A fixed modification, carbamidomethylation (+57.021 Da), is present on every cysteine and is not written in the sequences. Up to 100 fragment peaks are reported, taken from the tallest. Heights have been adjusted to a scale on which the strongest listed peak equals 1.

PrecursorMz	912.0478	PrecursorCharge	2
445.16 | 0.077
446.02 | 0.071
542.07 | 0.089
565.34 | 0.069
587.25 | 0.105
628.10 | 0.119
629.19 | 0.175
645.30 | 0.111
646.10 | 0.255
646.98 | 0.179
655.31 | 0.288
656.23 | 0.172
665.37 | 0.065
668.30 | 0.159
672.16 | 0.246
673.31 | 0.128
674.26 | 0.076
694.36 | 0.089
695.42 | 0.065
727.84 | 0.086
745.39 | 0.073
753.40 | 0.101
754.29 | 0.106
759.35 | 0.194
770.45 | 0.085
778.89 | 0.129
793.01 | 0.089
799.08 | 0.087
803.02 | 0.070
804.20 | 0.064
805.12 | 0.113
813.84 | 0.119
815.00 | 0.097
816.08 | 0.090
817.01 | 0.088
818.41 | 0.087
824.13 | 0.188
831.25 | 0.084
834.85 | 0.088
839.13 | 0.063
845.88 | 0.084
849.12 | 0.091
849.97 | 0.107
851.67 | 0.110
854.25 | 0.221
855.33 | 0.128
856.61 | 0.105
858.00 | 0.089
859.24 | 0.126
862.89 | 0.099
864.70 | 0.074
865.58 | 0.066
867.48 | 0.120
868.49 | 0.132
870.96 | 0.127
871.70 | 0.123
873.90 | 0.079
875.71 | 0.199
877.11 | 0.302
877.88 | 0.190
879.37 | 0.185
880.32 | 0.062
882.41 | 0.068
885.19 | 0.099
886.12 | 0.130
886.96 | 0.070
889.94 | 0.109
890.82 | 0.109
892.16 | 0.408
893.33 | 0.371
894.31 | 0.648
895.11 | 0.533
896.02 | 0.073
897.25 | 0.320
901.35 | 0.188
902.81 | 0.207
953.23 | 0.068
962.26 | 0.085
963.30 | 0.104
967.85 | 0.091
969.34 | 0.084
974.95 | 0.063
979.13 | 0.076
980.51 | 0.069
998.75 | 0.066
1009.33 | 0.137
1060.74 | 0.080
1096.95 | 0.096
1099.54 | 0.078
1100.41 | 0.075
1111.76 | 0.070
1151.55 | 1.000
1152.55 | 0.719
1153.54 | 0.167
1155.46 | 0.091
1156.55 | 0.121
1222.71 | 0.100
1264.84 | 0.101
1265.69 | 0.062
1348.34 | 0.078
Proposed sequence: LNIAFIPSLWPALIVR (confidence 45%); LNIAFLPSLWPALIVR (confidence 45%)
Identified fragments for the leading candidate:
542.07 → b5-NH3
655.31 → b6-NH3
668.30 → y6
672.16 → b6
673.31 → b6 isotope
854.25 → y7
855.33 → y7 isotope
902.81 → precursor-H2O++
969.34 → b9
1151.55 → y10
1152.55 → y10 isotope
1155.46 → b10

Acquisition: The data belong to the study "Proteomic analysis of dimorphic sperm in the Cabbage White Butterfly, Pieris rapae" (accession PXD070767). Organism: Pieris rapae rapae. Peptides were generated by digestion with trypsin. Spectra from Orbitrap Fusion Lumos, fragmentation method CID. Expect fragment mass errors of up to 0.5 m/z.